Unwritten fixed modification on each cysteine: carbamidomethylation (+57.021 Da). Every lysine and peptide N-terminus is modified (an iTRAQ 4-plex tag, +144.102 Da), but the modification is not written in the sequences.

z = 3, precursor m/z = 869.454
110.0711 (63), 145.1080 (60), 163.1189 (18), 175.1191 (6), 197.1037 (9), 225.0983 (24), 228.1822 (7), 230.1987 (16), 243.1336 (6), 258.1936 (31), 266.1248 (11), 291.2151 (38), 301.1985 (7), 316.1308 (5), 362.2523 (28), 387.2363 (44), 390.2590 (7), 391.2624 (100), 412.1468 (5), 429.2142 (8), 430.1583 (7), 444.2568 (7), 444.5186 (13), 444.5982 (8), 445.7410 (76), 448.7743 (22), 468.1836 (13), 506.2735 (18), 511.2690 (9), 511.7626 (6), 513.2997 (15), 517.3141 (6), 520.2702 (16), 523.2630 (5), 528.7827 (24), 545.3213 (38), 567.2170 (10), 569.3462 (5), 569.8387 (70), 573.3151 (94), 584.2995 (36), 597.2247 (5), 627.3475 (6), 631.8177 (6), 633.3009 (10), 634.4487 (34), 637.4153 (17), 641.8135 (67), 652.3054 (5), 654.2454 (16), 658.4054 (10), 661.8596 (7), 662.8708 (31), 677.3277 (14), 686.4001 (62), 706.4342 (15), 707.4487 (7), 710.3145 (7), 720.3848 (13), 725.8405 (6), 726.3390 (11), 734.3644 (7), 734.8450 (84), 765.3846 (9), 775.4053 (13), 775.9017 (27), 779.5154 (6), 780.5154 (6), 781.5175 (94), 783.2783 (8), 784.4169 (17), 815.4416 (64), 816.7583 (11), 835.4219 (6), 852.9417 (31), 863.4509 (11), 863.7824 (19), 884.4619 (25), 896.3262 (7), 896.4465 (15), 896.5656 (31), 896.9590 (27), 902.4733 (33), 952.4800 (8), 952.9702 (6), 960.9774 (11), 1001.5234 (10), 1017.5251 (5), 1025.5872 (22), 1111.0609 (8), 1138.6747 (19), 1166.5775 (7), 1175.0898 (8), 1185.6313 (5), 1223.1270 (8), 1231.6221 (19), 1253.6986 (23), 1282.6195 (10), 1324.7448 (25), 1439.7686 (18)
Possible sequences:
1. IEWLESHQDADIEDFKAK (confidence 99%)
Modifications: only the fixed ones | Molecular formula: C109[13C]9H180N27[15N]3O36 | Intensity explained: 76% | Backbone bonds with an ion: 17 of 17 | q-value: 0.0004 | Organism: Homo sapiens
Identified fragments: 110.0711 imm(H) | 145.1080 whole tag | 197.1037 int SH-CO | 225.0983 int SH | 230.1987 a1 | 243.1336 int LE | 258.1936 b1 | 266.1248 int HQ | 291.2151 y1 | 316.1308 int EW | 362.2523 y2 | 387.2363 b2 | 391.2624 y4 2+ | 429.2142 int EWL | 430.1583 int QDAD | 448.7743 y5 2+ | 468.1836 int SHQD | 511.2690 b7-H2O 2+ | 511.7626 b7-H2O 2+ isotope | 513.2997 y6 2+ | 520.2702 b7 2+ | 545.3213 a3 | 569.8387 y7 2+ | 573.3151 b3 | 584.2995 b8 2+ | 627.3475 y8 2+ | 633.3009 b9-NH3 2+ | 634.4487 y3 | 641.8135 b9 2+ | 658.4054 a4 | 662.8708 y9 2+ | 677.3277 b10 2+ | 686.4001 b4 | 720.3848 y10 2+ | 725.8405 b11-H2O 2+ | 726.3390 b11-NH3 2+ | 734.8450 b11 2+ | 775.4053 y11-H2O 2+ | 775.9017 y11-NH3 2+ | 781.5175 y4 | 784.4169 y11 2+ | 815.4416 b5 | 852.9417 y12 2+ | 863.4509 precursor-H2O 3+ | 863.7824 precursor-NH3 3+ | 884.4619 b6-H2O | 902.4733 b6 | 960.9774 y14 2+ | 1017.5251 y15 2+ | 1025.5872 y6 | 1138.6747 y7 | 1166.5775 y17-NH3 2+ | 1175.0898 y17 2+ | 1253.6986 y8 | 1282.6195 b9 | 1324.7448 y9 | 1439.7686 y10

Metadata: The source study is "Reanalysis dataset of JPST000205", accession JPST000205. Derived from Homo sapiens. Recorded for this sample: strain: HCT116; material: cells; health: colorectal cancer; itraq mix: metastatic clone (116, 117) vs non-metastatic parent clone (114, 115). Digestion of the proteins employed trypsin. The measurements were made on LTQ Orbitrap Velos.